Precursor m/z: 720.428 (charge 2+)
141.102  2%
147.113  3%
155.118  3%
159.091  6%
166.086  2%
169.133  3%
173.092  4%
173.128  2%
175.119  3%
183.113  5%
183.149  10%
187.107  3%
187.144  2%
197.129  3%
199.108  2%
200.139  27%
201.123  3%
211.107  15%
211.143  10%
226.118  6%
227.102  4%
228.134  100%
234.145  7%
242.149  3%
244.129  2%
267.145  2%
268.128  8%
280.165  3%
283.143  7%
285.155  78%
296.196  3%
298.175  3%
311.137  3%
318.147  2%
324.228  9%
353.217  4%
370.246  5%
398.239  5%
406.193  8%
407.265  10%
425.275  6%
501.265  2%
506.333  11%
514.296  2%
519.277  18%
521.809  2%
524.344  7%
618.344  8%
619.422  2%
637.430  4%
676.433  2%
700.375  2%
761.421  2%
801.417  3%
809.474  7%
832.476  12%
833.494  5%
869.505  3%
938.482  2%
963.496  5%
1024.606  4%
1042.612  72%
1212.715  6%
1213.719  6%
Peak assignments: y1+ = 147.113 | TV-CO internal = 173.128 | TV-H2O internal = 183.113 | IP-CO internal = 183.149 | a2+ = 200.139 | TV internal = 201.123 | b2-NH3+ = 211.107 | IP internal = 211.143 | b2+ = 228.134 | y2+ = 234.145 | b3-H2O+ = 267.145 | b3-NH3+ = 268.128 | b3+ = 285.155 | IPI internal = 324.228 | a4+ = 370.246 | b4+ = 398.239 | y4+ = 406.193 | PILT internal = 425.275 | y5-H2O+ = 501.265 | y5+ = 519.277 | y10++ = 521.809 | PILTV internal = 524.344 | y6+ = 618.344 | PILTVL internal = 637.430 | y8+ = 832.476 | y10-H2O+ = 1024.606 | y10+ = 1042.612 | y12+ = 1212.715 | y12+ isotope = 1213.719
Candidate sequences:
* NLGIPILTVLGDSK, 99%
Mods: none | Monoisotopic mass: 1438.8395 Da | Share of listed intensity explained: 78% | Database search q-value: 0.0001 | From protein: Cytoskeleton-associated protein 5 (Ckap5, A0A8I6ALB1) | Location: 941-954 | Organism: Rattus norvegicus | Residues whose order the peaks leave open: N1-L2, P5-I6, L7-T8, G11-D12

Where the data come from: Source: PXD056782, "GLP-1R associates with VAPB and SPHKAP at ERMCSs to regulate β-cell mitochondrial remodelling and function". Organism(s): Rattus norvegicus. Sample details: material: beta cell line (insulinoma cells); extract: anti-FLAG co-immunoprecipitate, on-bead tryptic digest. Peptides were generated by digestion with trypsin. These are HCD spectra acquired on Q Exactive.